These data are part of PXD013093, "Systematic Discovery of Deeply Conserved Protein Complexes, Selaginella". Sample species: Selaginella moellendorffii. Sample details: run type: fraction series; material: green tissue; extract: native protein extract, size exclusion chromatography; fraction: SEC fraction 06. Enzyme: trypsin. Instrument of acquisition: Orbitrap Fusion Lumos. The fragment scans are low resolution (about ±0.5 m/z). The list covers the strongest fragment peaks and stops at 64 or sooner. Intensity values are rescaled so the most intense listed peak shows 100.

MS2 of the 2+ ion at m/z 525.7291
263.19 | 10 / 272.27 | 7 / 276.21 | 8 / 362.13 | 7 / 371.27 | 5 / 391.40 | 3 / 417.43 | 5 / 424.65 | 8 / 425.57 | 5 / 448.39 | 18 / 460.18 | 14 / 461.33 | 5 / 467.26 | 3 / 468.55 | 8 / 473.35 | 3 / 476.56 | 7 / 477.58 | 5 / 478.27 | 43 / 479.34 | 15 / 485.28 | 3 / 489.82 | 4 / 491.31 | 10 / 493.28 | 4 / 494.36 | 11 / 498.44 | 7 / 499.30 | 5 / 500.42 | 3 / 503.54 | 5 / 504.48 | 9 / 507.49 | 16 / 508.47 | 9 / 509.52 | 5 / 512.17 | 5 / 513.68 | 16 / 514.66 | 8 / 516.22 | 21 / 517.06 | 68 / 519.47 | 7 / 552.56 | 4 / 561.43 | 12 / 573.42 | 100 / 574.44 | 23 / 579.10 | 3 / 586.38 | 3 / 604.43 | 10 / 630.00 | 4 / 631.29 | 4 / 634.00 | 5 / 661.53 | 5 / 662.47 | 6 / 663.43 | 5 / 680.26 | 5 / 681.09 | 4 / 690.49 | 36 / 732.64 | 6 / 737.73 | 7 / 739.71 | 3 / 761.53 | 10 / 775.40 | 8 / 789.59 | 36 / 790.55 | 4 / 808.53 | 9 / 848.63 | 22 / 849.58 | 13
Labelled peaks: 276.21 [y2] | 573.42 [y5] | 848.63 [y7] | 468.55 [y8²⁺] | 478.27 [b4] | 775.40 [b7] | 460.18 [b4-H2O] | 517.06 [prec-H2O²⁺] | 461.33 [b4-H2O iso1] | 479.34 [b4 iso1] | 574.44 [y5 iso1] | 849.58 [y7 iso1]
Assignment: DSGW[+31.9898]PAETR 0.90
Precursor mass error: +2.1 ppm
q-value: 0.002
Protein's organism: Selaginella moellendorffii
Measured neutral mass: 1049.444 Da
Order taken from the database: G3-W4, P5-E7, T8-R9